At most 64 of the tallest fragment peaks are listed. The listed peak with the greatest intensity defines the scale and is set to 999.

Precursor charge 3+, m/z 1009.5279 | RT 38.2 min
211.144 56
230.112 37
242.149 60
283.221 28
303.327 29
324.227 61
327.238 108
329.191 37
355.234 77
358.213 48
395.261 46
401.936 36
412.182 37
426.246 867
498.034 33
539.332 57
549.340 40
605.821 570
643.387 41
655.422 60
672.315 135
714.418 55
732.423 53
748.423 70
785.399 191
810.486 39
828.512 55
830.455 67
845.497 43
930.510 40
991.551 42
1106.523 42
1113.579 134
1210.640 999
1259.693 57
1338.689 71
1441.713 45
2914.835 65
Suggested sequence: ALGILTYLGQSAAEAQTQPPWYQLPPGR
Posterior probability: 90%
Alternatives: none
PTMs: none
Chemical formula: C139H212N36O40
From protein: Leukocyte receptor cluster member 1 (LENG1, Q96BZ8)
Residues: 110-137
Order taken from the database: A1-G3, L5-Y7, G9-A13, E14-T17, P20-W21, Y22-Q23, P26-R28
Interpreted peaks: {"y3": 329.191, "y4": 426.246, "y5": 539.332, "y7": 830.455, "y9": 1113.579, "y10": 1210.640, "y10++": 605.821, "y11": 1338.689, "b3": 242.149, "b4": 355.234, "b7": 732.423, "b8": 845.497, "b13": 1259.693, "b7-H2O": 714.418, "a4": 327.238, "internal LP": 211.144, "internal QT": 230.112, "internal PPWYQ": 672.315, "internal PPWYQL": 785.399}

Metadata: The sample was taken from Homo sapiens. Experimental condition: run type: fraction series; strain: Hep3B; material: cells; health: hepatocellular carcinoma; method: Q Exactive, data-dependent LC-MS/MS; fraction: fraction 21. Fragment ions were generated by HCD.